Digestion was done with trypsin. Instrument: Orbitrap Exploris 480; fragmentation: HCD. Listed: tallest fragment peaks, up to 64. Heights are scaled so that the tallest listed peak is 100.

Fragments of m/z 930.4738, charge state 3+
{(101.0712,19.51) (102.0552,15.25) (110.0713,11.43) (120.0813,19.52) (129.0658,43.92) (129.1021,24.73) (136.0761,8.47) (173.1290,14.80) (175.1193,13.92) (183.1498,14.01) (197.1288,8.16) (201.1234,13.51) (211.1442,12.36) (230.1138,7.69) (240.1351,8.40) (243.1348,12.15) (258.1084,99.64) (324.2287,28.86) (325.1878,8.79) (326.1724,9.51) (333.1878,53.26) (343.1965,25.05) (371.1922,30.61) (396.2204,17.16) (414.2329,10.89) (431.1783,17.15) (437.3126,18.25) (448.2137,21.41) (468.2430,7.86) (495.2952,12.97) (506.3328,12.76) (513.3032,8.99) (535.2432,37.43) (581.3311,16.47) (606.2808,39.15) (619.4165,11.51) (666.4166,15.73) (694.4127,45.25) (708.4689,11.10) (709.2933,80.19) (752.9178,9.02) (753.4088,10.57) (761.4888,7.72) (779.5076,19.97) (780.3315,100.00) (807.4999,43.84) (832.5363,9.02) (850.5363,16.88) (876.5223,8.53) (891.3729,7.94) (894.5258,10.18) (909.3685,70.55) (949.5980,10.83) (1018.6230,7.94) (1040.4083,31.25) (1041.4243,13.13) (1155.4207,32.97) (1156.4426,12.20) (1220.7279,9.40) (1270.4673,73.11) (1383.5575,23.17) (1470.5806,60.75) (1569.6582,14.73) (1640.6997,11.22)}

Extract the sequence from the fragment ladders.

Precursor record: m/z 930.4738 | charge 3+ | neutral mass 2788.400 Da.

Take water plus a proton (19.018) as the start and read the y series from the C-terminus:
y1 175.1193: +156.1015 = R
y3 333.1878: +158.0685 = maybe A + S, or G + T; order not shown
y4 448.2137: +115.0259 = D
y5 535.2432: +87.0295 = S
y6 606.2808: +71.0376 = A
y7 709.2933: +103.0125 = C
y8 780.3315: +71.0382 = A
y9 909.3685: +129.0370 = E
y10 1040.4083: +131.0398 = M
y11 1155.4207: +115.0124 = D
y12 1270.4673: +115.0466 = D
y13 1383.5575: +113.0902 = L/I
y14 1470.5806: +87.0231 = S
y15 1569.6582: +99.0776 = V
y16 1640.6997: +71.0415 = A
How far from the last y ion to MH+? 1148.71 = an unread stretch

b ladder (N-terminus first), start = proton (1.007):
b(n) 129.0658: +128.0585 = maybe Q, or A + G; order not shown
b(n) 258.1084: +129.0426 = E
b(n) 371.1922: +113.0838 = L/I
b(n) 468.2430: +97.0508 = P
b(n) 581.3311: +113.0881 = L/I
b(n) 694.4127: +113.0816 = L/I
b(n) 807.4999: +113.0872 = L/I
b(n) 894.5258: +87.0259 = S
b(n) 1220.7279: +326.2021 = an unread stretch

b 894.5258 plus y 1640.6997 differs from the neutral mass plus two protons by 255.19 = maybe R + V; order not shown

Together the steps give [128.0585 Da]ELPLLLS[255.19 Da]AVSLDDMEACASD[158.0685 Da]R, with each open stretch written as its mass. Read L as L or I.

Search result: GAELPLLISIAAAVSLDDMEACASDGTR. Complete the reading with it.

The gap of 128.0585 is GA, calculated 128.059.
The gap of 255.19 is IAA, calculated 255.158.
The gap of 158.0685 is GT, calculated 158.069.
Whole peptide: calculated 2788.362 Da, measured 2788.400.

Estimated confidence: very likely, 90%
Matched peaks:
101.0712: a2
102.0552: Imm-E
129.0658: b2
173.1290: internal IS-CO
175.1193: y1
183.1498: internal LP-CO
201.1234: internal IS
211.1442: internal LP
230.1138: a3
243.1348: internal EL
258.1084: b3
324.2287: internal LPL
333.1878: y3
343.1965: a4
371.1922: b4
431.1783: internal SLDD
437.3126: internal LPLL
448.2137: y4
468.2430: b5
535.2432: y5
581.3311: b6
606.2808: y6
666.4166: a7
694.4127: b7
709.2933: y7
779.5076: a8
780.3315: y8
807.4999: b8
876.5223: b9-H2O
891.3729: y9-H2O
894.5258: b9
909.3685: y9
1040.4083: y10
1155.4207: y11
1220.7279: b13
1270.4673: y12
1383.5575: y13
1470.5806: y14
1569.6582: y15
1640.6997: y16